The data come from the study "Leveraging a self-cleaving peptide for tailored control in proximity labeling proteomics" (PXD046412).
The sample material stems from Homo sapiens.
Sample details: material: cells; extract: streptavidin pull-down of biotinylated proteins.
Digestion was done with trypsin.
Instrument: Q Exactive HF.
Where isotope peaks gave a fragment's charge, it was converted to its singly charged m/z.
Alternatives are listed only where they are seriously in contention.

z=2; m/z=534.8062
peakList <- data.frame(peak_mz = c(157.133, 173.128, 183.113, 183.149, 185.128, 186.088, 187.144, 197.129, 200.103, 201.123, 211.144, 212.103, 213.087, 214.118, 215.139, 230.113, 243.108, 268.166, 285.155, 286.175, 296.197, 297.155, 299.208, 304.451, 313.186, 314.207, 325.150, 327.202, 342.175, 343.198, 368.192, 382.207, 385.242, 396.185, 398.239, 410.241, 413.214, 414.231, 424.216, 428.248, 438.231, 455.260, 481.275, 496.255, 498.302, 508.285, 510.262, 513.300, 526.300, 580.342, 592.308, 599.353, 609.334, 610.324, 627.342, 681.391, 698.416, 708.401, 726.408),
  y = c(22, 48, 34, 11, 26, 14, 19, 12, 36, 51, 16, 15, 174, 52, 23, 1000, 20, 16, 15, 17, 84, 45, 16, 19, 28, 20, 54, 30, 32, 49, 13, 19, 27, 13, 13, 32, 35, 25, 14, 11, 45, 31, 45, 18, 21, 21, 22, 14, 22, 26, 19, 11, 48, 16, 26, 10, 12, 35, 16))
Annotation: {"230.113": "y2+", "213.087": "y2-NH3+", "296.197": "b3-H2O+", "214.118": "internal GGV", "201.123": "b2+", "343.198": "y3+", "609.334": "b7-H2O+", "173.128": "a2+", "200.103": "internal AQ", "708.401": "b8-H2O+", "183.113": "b2-H2O+", "342.175": "internal QGGV", "327.202": "internal GGVL", "313.186": "internal IAQ", "385.242": "b4+", "627.342": "b7+", "185.128": "internal IA", "414.231": "internal TIAQ", "215.139": "internal TI", "526.300": "parent-NH3++", "157.133": "internal IA-CO", "314.207": "b3+", "243.108": "internal QGG", "187.144": "internal TI-CO", "286.175": "internal TIA", "268.166": "internal TIA-H2O", "610.324": "b7-NH3+", "726.408": "b8+", "211.144": "internal LP", "212.103": "y2-H2O+", "186.088": "internal QG", "513.300": "b5+", "698.416": "a8+", "197.129": "internal TI-H2O", "183.149": "internal LP-CO", "599.353": "a7+"}
Possible peptides: {"VTIAQGGVLPN": 0.99}
Chemical formula: C47H81N13O15 | Monoisotopic mass: 1067.5975 Da | Bond coverage: 7 of 10 | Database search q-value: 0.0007 | Measured neutral mass: 1067.598 Da | Peptide ends: one end was not made by the enzyme